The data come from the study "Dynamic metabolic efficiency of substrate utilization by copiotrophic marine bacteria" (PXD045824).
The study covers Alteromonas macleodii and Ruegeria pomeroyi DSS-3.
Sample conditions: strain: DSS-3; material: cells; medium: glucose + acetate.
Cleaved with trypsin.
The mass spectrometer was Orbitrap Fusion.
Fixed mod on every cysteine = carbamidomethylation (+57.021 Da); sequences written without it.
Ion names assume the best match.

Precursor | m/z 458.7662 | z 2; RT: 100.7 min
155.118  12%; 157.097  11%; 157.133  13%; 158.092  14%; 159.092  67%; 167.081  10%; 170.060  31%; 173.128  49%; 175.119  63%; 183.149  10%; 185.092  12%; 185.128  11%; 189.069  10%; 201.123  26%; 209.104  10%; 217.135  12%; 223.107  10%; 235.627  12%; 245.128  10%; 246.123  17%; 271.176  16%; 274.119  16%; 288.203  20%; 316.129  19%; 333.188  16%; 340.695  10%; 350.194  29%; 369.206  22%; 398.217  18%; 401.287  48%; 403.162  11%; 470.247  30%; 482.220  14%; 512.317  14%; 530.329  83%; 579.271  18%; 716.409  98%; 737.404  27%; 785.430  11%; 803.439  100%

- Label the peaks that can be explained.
  175.119  y1
288.203  y2
401.287  y3
530.329  y4
716.409  y5
803.439  y6
201.123  b2
158.092  y1-NH3
271.176  y2-NH3
512.317  y4-H2O
350.194  y5-NH3²⁺
785.430  y6-H2O
173.128  a2
246.123  SW-CO internal
274.119  SW internal
316.129  WE internal
403.162  SWE internal
159.092  imm W

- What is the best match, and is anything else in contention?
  {"LSWEILR": "almost certain"}

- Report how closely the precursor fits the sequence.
  With a calculated m/z of 458.7662, the error comes to 0.0 ppm.

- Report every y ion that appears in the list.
  y1, y2, y3, y4, y5 and y6.

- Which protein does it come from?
  Oxidoreductase, GMC family (SPO0971, Q5LUT2, Ruegeria pomeroyi), residues 155 to 161.